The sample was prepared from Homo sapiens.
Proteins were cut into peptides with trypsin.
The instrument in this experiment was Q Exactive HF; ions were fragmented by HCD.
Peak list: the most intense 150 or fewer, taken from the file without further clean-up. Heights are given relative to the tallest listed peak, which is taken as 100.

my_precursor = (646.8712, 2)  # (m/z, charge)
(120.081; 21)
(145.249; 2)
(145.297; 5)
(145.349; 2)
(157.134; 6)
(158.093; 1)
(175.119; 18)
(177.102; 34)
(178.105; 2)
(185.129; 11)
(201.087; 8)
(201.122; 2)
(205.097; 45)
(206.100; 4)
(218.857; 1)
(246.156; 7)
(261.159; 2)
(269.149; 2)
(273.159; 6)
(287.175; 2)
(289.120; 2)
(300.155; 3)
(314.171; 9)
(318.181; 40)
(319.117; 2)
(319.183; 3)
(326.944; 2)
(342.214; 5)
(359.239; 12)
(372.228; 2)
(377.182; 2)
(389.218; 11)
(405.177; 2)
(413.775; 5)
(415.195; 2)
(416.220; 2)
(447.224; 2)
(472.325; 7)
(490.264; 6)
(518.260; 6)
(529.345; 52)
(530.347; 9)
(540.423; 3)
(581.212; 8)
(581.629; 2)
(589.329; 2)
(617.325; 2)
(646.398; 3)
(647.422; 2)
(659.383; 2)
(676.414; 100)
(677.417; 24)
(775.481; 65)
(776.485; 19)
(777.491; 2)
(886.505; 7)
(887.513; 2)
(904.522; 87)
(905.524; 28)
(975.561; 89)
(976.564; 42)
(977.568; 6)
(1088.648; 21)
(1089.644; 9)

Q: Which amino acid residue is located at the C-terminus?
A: That is arginine (R).

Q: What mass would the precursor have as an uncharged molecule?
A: Computed: 1291.728 Da. Method: (m/z − 1.00728) × 2.

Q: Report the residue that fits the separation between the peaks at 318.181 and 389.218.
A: They sit 71.037 apart, and that matches alanine (A) (residue mass 71.037).

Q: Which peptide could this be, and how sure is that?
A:
1. FGLAEKIPVYR: confident

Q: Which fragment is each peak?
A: 175.12 -> y1, 775.48 -> y6, 904.52 -> y7, 975.56 -> y8, 1088.65 -> y9, 205.10 -> b2, 318.18 -> b3, 389.22 -> b4, 518.26 -> b5, 158.09 -> y1-17, 886.51 -> y7-18, 177.10 -> a2, 490.26 -> a5, 157.13 -> internal-LA-28, 185.13 -> internal-LA, 201.09 -> internal-AE, 314.17 -> internal-LAE, 120.08 -> F immonium, 178.11 -> a2 iso1, 206.10 -> b2 iso1, 319.18 -> b3 iso1, 776.49 -> y6 iso1, 777.49 -> y6 iso2, 887.51 -> y7-18 iso1, 905.52 -> y7 iso1, 976.56 -> y8 iso1, 977.57 -> y8 iso2, 1089.64 -> y9 iso1

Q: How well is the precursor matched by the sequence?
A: Calculation gives m/z 646.8717, hence an error of -0.8 ppm.

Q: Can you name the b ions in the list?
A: b2, b3, b4 and b5.

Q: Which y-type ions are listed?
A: y1, y6, y7, y8 and y9.